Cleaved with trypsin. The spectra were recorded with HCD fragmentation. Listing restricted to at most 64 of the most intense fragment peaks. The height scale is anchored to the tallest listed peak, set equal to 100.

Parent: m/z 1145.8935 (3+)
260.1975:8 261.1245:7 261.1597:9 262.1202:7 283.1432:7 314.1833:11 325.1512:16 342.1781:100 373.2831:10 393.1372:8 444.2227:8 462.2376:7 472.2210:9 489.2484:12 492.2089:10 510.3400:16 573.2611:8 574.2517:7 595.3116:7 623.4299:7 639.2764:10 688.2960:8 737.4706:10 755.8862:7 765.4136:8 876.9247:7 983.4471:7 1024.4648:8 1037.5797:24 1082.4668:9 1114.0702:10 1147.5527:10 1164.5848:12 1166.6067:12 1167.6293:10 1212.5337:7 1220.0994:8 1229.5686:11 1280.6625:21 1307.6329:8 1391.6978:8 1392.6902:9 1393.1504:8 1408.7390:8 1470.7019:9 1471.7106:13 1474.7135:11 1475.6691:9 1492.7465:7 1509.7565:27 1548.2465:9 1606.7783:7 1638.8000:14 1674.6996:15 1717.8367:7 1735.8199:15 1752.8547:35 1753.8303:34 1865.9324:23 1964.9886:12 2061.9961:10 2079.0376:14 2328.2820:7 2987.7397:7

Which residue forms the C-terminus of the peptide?
The residue is lysine (K).

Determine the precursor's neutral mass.
3434.659 Da, where the mass equals 3 times (m/z − 1.00728).

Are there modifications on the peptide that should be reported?
No, none to report.

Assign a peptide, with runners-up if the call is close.
NNIFYDNVETFNVINETQNEGNENLHIIK (prob. 99%)

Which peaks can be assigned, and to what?
y2 (260.1975), y3 (373.2831), y4 (510.3400), y5 (623.4299), y6 (737.4706), y9 (1037.5797), y10 (1166.6067), y11 (1280.6625), y12 (1408.7390), y13 (1509.7565), y14 (1638.8000), y15 (1752.8547), y15++ (876.9247), y16 (1865.9324), y17 (1964.9886), y18 (2079.0376), y24++ (1392.6902), b3 (342.1781), b4 (489.2484), y12-NH3 (1391.6978), y13-NH3 (1492.7465), y15-NH3 (1735.8199), y18-NH3 (2061.9961), y21-NH3++ (1220.0994), b3-NH3 (325.1512), b4-NH3 (472.2210), a3 (314.1833), internal IF (261.1597), internal FN (262.1202), internal TFNV (462.2376), internal YDNV (492.2089)

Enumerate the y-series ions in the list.
y2, y3, y4, y5, y6, y9, y10, y11, y12, y13, y14, y15, y16, y17, y18 and y24.